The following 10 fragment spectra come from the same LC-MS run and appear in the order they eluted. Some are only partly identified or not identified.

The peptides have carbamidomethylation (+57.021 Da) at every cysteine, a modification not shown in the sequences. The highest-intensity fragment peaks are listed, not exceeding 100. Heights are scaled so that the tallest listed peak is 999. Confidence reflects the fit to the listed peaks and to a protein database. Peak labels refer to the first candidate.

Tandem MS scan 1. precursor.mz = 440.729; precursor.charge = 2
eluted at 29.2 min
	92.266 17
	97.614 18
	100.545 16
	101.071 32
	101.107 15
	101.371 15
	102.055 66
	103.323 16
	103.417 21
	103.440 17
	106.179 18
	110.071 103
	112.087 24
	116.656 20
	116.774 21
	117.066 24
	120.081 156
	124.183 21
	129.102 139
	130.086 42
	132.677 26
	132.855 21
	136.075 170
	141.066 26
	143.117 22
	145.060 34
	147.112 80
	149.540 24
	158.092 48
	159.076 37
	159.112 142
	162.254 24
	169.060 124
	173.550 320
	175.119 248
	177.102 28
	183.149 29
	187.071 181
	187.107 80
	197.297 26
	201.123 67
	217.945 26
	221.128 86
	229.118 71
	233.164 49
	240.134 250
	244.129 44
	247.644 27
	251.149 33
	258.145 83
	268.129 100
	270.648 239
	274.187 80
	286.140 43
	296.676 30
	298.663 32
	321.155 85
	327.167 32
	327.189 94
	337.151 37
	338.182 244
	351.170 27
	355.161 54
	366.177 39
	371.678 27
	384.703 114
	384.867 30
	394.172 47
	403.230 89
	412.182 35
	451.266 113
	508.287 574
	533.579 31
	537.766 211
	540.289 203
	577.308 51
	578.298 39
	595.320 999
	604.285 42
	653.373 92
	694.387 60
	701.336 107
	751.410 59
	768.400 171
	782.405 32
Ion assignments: a1 at 102.06, immonium R-NH3 at 112.09, internal SG-CO at 117.07, immonium Y at 136.08, internal SG at 145.06, y1-NH3 at 158.09, a2 at 159.08, internal VS-CO at 159.11, b2-H2O at 169.06, y1 at 175.12, b2 at 187.07, internal VS at 187.11, internal GVS at 244.13, a3 at 258.15, b3-H2O at 268.13, b3 at 286.14, y2-NH3 at 321.16, y2 at 338.18, b4-H2O at 355.16, b5-H2O at 412.18, y3 at 451.27, y4 at 508.29, y5-H2O at 577.31, y5-NH3 at 578.30, y5 at 595.32, y6 at 694.39, y7 at 751.41
Likeliest peptide: EGVSGLYR
Probability correct: 99%
From protein: Mitochondrial adenyl nucleotide antiporter SLC25A24 (Slc25a24, Q8BMD8) | Position in protein: 436-443 | Species: Mus musculus | Precursor neutral mass: 879.443 Da

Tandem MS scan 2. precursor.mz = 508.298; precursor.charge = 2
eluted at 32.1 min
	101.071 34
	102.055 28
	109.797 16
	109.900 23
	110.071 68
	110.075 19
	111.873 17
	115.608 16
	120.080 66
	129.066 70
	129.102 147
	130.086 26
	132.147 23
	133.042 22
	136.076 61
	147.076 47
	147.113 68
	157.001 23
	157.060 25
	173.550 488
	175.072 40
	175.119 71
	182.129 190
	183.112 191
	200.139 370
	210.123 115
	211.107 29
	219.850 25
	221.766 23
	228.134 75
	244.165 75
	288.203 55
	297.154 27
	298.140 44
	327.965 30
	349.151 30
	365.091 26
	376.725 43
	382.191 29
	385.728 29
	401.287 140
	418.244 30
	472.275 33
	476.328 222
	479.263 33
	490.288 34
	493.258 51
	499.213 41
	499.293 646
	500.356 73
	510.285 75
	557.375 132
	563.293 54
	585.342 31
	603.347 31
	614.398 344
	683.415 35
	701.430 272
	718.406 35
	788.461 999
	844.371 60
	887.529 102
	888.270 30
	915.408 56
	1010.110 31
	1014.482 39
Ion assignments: a1 at 101.07, internal SS-CO at 147.08, internal SS-H2O at 157.06, internal SS at 175.07, y1 at 175.12, a2 at 200.14, b2-H2O at 210.12, b2-NH3 at 211.11, b2 at 228.13, y2 at 288.20, b3-H2O at 297.15, b3-NH3 at 298.14, y8-H2O++ at 385.73, y3 at 401.29, b6-NH3 at 499.21, precursor-H2O++ at 499.29, y4 at 500.36, y5 at 557.38, y6 at 614.40, y7-H2O at 683.42, y7 at 701.43, y8 at 788.46, y9 at 887.53
Likeliest peptide: QVSSGGVLLR
Probability correct: 99%
Precursor neutral mass: 1014.581 Da

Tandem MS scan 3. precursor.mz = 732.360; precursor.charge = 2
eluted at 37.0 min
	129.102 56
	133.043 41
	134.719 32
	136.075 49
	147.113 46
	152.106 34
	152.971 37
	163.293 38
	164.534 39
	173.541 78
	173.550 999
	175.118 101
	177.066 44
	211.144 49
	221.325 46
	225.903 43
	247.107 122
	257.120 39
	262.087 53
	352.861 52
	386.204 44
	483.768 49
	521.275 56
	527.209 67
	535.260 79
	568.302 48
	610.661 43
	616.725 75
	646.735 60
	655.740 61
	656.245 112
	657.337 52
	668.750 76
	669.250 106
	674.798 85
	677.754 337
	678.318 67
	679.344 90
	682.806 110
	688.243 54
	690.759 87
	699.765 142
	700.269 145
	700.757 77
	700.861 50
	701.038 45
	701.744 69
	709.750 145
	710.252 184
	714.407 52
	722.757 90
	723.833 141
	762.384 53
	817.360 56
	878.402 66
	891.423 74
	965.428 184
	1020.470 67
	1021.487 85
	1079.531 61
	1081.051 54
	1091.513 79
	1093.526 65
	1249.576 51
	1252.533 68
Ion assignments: immonium C(cam) at 133.04, y1 at 175.12, b4 at 386.20, b6-H2O at 568.30, y5 at 678.32, y7 at 878.40, y8 at 965.43, y11 at 1249.58
Likeliest peptide: LTGNLSAETICER
Probability correct: 90%
From protein: Sorting nexin-20 (Snx20, Q9D2Y5) | Position in protein: 142-154 | Species: Mus musculus | Precursor neutral mass: 1462.705 Da

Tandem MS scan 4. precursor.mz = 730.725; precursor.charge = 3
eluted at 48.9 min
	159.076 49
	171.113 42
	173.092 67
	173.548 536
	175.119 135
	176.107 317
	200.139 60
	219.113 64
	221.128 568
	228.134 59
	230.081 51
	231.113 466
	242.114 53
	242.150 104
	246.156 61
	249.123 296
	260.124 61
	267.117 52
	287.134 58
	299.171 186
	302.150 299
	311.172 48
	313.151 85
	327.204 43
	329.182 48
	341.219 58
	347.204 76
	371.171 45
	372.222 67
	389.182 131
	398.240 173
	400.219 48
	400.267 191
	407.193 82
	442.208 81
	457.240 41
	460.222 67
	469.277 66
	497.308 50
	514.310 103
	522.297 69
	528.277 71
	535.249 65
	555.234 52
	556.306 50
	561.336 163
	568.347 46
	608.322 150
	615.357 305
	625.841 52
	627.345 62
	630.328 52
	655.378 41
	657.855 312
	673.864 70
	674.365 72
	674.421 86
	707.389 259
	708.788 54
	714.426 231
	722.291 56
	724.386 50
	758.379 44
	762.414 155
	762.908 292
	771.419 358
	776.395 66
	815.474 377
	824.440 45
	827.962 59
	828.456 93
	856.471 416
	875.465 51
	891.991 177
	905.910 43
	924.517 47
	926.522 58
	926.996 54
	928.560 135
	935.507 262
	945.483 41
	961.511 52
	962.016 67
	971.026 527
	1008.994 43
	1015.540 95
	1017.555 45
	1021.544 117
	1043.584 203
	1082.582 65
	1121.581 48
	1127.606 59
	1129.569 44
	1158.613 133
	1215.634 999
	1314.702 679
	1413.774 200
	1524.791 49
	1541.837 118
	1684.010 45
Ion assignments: y4-H2O++ at 231.11, internal LGA at 242.15, internal LNV at 327.20, internal NLL at 341.22, internal NLLG at 398.24, b11++ at 608.32, b12++ at 657.86, y7 at 762.41, b14-NH3++ at 762.91, b14++ at 771.42, b15++ at 827.96, b15++ M+1 at 828.46, b16++ at 856.47, b17++ at 891.99, b11 at 1215.63, b12 at 1314.70, b14-NH3 at 1524.79, b14 at 1541.84
Likeliest peptide: IM[Oxidation]SHLGPHLNVVNLLGACTK
Probability correct: 25%
Precursor neutral mass: 2189.153 Da

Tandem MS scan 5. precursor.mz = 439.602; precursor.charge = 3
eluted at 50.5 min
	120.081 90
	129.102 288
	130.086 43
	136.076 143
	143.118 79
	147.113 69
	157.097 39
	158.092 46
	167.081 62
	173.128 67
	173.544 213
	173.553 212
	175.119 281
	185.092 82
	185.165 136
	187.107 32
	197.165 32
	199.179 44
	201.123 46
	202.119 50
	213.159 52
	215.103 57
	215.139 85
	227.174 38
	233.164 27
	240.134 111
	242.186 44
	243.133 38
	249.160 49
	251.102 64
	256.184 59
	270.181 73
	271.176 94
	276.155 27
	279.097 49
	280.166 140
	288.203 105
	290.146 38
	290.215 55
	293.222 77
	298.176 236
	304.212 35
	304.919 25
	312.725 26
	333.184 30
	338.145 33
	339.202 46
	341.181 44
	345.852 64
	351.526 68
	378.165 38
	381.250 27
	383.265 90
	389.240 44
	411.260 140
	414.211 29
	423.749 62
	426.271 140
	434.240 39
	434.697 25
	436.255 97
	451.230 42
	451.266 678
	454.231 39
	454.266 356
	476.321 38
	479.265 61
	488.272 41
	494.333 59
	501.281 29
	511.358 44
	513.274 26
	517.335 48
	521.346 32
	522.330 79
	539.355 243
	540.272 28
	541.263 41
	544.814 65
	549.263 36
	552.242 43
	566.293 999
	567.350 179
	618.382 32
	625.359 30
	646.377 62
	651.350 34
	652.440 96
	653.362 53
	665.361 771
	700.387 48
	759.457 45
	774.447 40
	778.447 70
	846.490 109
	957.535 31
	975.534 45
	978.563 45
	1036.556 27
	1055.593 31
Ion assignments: immonium Y at 136.08, internal PS-CO at 157.10, y1-NH3 at 158.09, internal PS-H2O at 167.08, internal SL-CO at 173.13, y1 at 175.12, internal PS at 185.09, internal IV-CO at 185.17, internal VD-CO at 187.11, internal LI-CO at 199.18, internal SL at 201.12, internal IV at 213.16, internal VD at 215.10, internal LI at 227.17, b2 at 242.19, internal DY-CO at 251.10, b5++ at 270.18, y2-NH3 at 271.18, internal DY at 279.10, internal PSL-H2O at 280.17, y2 at 288.20, internal PSL at 298.18, y5++ at 333.18, internal VDY at 378.17, internal PSLI at 411.26, b4 at 426.27, y3-NH3 at 434.24, y3 at 451.27, a5 at 511.36, b5-H2O at 521.35, b5-NH3 at 522.33, b5 at 539.36, y4-NH3 at 549.26, y4 at 566.29, internal PSLIVD at 625.36, b6 at 652.44, y5 at 665.36, y6 at 778.45, y8 at 978.56
Likeliest peptide: IKPSLIVDYLR
Probability correct: 99%
From protein: Protein mono-ADP-ribosyltransferase PARP14 (Parp14, Q2EMV9) | Position in protein: 675-685 | Species: Mus musculus | Precursor neutral mass: 1315.784 Da
Further peaks fit a co-eluting peptide: QKVDSLLESLEKIEK/4 at m/z 440.50, with y1 at 147.11, y2 at 276.16, y3 at 389.24, y4 at 517.34, y5 at 646.38, y6 at 759.46, y7 at 846.49, y8 at 975.53

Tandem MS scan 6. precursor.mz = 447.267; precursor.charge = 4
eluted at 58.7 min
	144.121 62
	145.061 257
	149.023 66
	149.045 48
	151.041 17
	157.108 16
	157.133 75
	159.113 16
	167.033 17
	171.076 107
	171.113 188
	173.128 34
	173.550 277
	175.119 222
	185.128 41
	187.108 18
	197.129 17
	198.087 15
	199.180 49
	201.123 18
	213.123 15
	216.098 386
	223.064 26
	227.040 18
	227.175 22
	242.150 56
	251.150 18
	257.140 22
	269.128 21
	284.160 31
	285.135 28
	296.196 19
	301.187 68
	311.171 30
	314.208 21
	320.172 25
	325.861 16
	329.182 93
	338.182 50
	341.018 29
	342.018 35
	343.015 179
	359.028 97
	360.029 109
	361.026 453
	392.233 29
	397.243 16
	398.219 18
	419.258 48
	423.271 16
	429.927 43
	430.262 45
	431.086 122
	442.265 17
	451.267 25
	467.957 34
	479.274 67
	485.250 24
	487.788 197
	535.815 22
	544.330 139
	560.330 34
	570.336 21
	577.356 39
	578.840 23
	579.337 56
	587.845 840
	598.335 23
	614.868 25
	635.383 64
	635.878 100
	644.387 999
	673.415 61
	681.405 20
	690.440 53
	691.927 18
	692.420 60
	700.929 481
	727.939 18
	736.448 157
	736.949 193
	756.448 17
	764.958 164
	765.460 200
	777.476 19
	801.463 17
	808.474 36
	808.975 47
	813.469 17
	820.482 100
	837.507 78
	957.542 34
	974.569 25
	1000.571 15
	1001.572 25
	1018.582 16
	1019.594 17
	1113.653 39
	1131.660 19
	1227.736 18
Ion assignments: internal SG at 145.06, y1-H2O at 157.11, internal AL-CO at 157.13, internal VS-CO at 159.11, b2 at 171.11, internal LS-CO at 173.13, y1 at 175.12, internal AL at 185.13, internal VS at 187.11, internal SGA-H2O at 198.09, internal LL-CO at 199.18, internal LS at 201.12, internal SGA at 216.10, internal LL at 227.18, internal GAL at 242.15, internal LH at 251.15, internal HF-CO at 257.14, internal HF at 285.14, internal LLS-H2O at 296.20, internal LLS at 314.21, internal SLH-H2O at 320.17, internal SGAL at 329.18, internal SLH at 338.18, y9+++ at 392.23, internal LHF at 398.22, y6++ at 419.26, y10+++ at 429.93, y10+++ M+1 at 430.26, internal LSLH at 451.27, y7-NH3++ at 479.27, internal SLHF at 485.25, y7++ at 487.79, y8-NH3++ at 535.82, y8++ at 544.33, y4-NH3 at 560.33, y4 at 577.36, y9-H2O++ at 578.84, y9-NH3++ at 579.34, y9++ at 587.85, y10-H2O++ at 635.38, y10-NH3++ at 635.88, y10++ at 644.39, y5-NH3 at 673.42, y5 at 690.44, y11-H2O++ at 691.93, y11-NH3++ at 692.42, y11++ at 700.93, y12-NH3++ at 727.94, y12++ at 736.45, y12++ M+1 at 736.95, y13-NH3++ at 756.45, y13++ at 764.96, y13++ M+1 at 765.46, y14++ at 808.47, y14++ M+1 at 808.98, y6-NH3 at 820.48, y6 at 837.51, y7-NH3 at 957.54, y7 at 974.57
Likeliest peptide: AVSGALLSLHFLFVRR
Probability correct: 99%
From protein: Nck-associated protein 1-like (Nckap1l, Q8K1X4) | Position in protein: 200-215 | Species: Mus musculus | Precursor neutral mass: 1785.039 Da

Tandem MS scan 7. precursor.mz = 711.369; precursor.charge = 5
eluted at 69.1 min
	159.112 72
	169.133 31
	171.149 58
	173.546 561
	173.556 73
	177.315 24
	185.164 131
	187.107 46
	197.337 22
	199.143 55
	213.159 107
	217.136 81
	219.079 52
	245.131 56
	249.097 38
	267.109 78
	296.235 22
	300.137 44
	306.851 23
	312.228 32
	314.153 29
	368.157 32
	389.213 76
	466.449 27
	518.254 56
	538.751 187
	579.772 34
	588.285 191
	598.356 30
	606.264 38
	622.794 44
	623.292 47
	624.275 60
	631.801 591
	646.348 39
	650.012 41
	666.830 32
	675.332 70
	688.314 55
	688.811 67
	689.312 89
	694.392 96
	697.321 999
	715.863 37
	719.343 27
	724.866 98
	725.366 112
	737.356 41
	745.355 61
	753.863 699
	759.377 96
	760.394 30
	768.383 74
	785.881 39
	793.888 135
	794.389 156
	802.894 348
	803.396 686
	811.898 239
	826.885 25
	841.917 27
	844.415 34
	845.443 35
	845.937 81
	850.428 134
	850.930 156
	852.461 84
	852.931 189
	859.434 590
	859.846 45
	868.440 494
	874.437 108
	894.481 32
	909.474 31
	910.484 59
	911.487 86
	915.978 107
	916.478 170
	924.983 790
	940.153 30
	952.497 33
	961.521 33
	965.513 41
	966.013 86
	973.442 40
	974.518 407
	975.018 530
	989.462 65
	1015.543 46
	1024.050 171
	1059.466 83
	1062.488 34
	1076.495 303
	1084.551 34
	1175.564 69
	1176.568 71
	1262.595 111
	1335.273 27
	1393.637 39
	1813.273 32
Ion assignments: internal VS-CO at 159.11, internal VV-CO at 171.15, internal IV-CO at 185.16, internal VS at 187.11, internal VV at 199.14, internal IV at 213.16, internal LM-CO at 217.14, internal MS at 219.08, internal LM at 245.13, b2-H2O at 249.10, b2 at 267.11, internal IVV at 312.23, b3 at 368.16, y3 at 389.21, y4 at 518.25, y9++ at 538.75, y10-NH3++ at 579.77, y10++ at 588.29, b5-H2O at 606.26, y11-H2O++ at 622.79, y11-NH3++ at 623.29, b5 at 624.28, y11++ at 631.80, y5 at 646.35, b17+++ at 650.01, b11++ at 675.33, y12-H2O++ at 688.31, y12-NH3++ at 688.81, y12-NH3++ M+1 at 689.31, y12++ at 697.32, b12-H2O++ at 715.86, b6-H2O at 719.34, b12++ at 724.87, b12++ M+1 at 725.37, b6 at 737.36, y13-NH3++ at 745.36, y13++ at 753.86, b13-H2O++ at 759.38, y6 at 760.39, b13++ at 768.38, y14-H2O++ at 794.39, b14-H2O++ at 802.89, y14++ at 803.40, b14++ at 811.90, y15-NH3++ at 844.42, y15++ at 852.93, b15-H2O++ at 859.43, b15++ at 868.44, y7 at 874.44, y16++ at 909.47, y24+++ at 910.48, b16-H2O++ at 915.98, b16-H2O++ M+1 at 916.48, b16++ at 924.98, b17-H2O++ at 965.51, y17++ at 966.01, b17++ at 974.52, b17++ M+1 at 975.02, y8 at 989.46, b18-NH3++ at 1015.54, b18++ at 1024.05, y9-NH3 at 1059.47, y9 at 1076.50, y10 at 1175.56, y10 M+1 at 1176.57, y11 at 1262.60, y12 at 1393.64
Likeliest peptide: EHTQQLSFLQHVSSIIVVLMSVSDNNKENQK
Probability correct: 99%
From protein: Interferon-induced very large GTPase 1 (Gvin1, Q80SU7) | Position in protein: 1136-1166 | Species: Mus musculus | Precursor neutral mass: 3551.809 Da

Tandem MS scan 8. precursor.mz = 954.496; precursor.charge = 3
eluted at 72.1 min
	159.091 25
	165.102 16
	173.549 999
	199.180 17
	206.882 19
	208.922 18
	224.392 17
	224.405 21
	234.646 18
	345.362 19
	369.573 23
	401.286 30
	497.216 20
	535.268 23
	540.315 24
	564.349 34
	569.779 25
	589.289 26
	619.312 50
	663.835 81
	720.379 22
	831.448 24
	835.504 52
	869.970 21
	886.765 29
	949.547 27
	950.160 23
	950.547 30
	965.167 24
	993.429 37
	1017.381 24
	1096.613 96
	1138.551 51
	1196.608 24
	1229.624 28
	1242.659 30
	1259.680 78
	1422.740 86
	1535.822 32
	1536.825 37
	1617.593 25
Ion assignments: y3 at 401.29, b5 at 540.32, y4 at 564.35, y7 at 835.50, y8 at 949.55, y8 M+1 at 950.55, y9 at 1096.61, b12-H2O at 1138.55, y10-NH3 at 1242.66, y10 at 1259.68, y11 at 1422.74, y12 at 1535.82, y12 M+1 at 1536.83
Likeliest peptide: LVQQAGSQADASVALYYFNASLYLLR
Probability correct: 90%
From protein: Myb-binding protein 1A (Mybbp1a, Q7TPV4) | Position in protein: 907-932 | Species: Mus musculus | Precursor neutral mass: 2860.466 Da

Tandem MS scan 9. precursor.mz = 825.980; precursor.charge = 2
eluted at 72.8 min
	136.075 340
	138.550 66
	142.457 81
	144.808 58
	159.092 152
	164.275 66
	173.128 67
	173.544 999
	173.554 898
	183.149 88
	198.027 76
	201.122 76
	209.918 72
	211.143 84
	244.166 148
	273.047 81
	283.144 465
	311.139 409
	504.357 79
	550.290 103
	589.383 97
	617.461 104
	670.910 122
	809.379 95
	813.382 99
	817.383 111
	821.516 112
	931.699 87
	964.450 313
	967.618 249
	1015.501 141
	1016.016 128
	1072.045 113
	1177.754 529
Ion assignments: immonium Y at 136.08, y2 at 244.17, a2 at 283.14, b2 at 311.14, y11++ at 589.38, y12++ at 670.91, y9 at 967.62, y11 at 1177.75
Likeliest peptide: FYYPLGIVLEVLPK
Probability correct: 90%
Precursor neutral mass: 1649.945 Da

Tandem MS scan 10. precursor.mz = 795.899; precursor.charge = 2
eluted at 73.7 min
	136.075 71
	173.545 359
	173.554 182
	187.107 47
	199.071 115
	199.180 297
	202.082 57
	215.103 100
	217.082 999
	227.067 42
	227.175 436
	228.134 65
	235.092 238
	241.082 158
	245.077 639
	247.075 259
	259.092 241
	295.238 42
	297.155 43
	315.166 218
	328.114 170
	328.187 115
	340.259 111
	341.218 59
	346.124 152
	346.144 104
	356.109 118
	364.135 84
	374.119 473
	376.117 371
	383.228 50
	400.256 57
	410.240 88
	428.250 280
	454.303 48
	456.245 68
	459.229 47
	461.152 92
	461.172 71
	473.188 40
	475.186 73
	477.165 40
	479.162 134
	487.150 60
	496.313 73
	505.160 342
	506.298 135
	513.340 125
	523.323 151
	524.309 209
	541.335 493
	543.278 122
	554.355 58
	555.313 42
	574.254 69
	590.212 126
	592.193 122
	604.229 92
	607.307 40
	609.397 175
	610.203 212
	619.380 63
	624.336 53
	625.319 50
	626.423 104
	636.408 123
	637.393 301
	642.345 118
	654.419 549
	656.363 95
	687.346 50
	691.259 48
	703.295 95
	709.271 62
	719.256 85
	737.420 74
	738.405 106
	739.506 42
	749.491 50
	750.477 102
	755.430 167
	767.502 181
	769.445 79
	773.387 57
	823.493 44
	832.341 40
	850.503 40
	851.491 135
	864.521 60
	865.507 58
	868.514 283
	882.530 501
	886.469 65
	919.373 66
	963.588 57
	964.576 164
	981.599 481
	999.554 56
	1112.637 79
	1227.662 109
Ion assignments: internal DV-CO at 187.11, a2 at 199.18, internal SN at 202.08, internal DV at 215.10, y2-H2O at 217.08, internal DE-H2O at 227.07, b2 at 227.18, internal NI at 228.13, y2 at 235.09, internal EE-H2O at 241.08, internal DE at 245.08, internal MD at 247.08, internal EE at 259.09, internal LSN-H2O at 297.16, internal LSN at 315.17, internal LDV at 328.19, b3 at 340.26, internal NIL at 341.22, y3-H2O at 346.12, internal DVM at 346.14, internal DEE-H2O at 356.11, y3 at 364.14, internal DEE at 374.12, internal MDE at 376.12, internal LLSN at 428.25, internal NILD at 456.25, internal LDVM at 459.23, y4-H2O at 461.15, internal DVMD at 461.17, internal VMDE at 475.19, y4 at 479.16, internal MDEE at 505.16, a5 at 513.34, b5-H2O at 523.32, b5-NH3 at 524.31, b5 at 541.34, y5-H2O at 592.19, y5 at 610.20, a6 at 626.42, b6-H2O at 636.41, b6-NH3 at 637.39, b6 at 654.42, y6-H2O at 691.26, y6 at 709.27, a7 at 739.51, b7-H2O at 749.49, b7-NH3 at 750.48, b7 at 767.50, b8-H2O at 864.52, b8-NH3 at 865.51, b8 at 882.53, y8-H2O at 919.37, b9-H2O at 963.59, b9-NH3 at 964.58, b9 at 981.60, b10 at 1112.64, b11 at 1227.66
Likeliest peptide: ILLSNILDVMDEES
Probability correct: 99%
From protein: Tyrosine-protein kinase BTK (Btk, P35991) | Position in protein: 646-659 | Species: Mus musculus | Precursor neutral mass: 1589.783 Da

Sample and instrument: Species of origin: Mus musculus. Experimental condition: material: macrophage protein extract; treatment: LPS stimulation overnight; dose: 500 ng/ml LPS; extract: immunoprecipitation with biotinylated monoclonal antibody. Protease used: trypsin. How were the spectra acquired? On Orbitrap Fusion Lumos, using HCD.